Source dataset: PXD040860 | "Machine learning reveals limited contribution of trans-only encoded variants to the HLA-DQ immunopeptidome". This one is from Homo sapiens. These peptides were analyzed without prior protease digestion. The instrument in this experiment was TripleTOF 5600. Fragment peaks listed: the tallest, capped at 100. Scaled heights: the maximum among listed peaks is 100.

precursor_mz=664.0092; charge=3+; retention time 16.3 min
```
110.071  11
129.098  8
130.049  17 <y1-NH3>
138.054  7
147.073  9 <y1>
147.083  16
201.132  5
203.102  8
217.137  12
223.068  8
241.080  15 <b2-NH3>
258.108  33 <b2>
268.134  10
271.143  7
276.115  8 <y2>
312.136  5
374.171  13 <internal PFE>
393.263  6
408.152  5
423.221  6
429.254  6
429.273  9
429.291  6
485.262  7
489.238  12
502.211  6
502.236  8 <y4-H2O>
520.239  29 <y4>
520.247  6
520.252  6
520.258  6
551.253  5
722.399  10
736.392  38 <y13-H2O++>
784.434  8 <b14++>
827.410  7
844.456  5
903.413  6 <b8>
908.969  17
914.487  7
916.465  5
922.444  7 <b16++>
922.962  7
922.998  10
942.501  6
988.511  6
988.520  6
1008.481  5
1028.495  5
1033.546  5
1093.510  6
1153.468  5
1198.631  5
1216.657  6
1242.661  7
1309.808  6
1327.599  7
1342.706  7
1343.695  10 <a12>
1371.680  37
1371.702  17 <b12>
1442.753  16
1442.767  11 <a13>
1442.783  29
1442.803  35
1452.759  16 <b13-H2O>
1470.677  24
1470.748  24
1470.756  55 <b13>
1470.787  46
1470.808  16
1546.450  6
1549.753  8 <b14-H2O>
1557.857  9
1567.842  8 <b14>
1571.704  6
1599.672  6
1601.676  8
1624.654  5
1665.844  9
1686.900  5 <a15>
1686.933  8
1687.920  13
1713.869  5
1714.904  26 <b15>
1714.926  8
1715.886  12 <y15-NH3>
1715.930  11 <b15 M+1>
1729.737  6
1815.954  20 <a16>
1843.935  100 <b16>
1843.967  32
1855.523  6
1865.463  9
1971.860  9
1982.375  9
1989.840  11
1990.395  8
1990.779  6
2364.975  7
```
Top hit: EQRSVESSLRAQVPFEQ - 90%
Chemical formula: C84H136N26O30
Calculated monoisotopic mass: 1988.9916 Da
Mass error: +7.1 ppm
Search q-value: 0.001
Source protein: Calcium and integrin-binding protein 1 (CIB1, Q99828)
Measured neutral mass: 1989.006 Da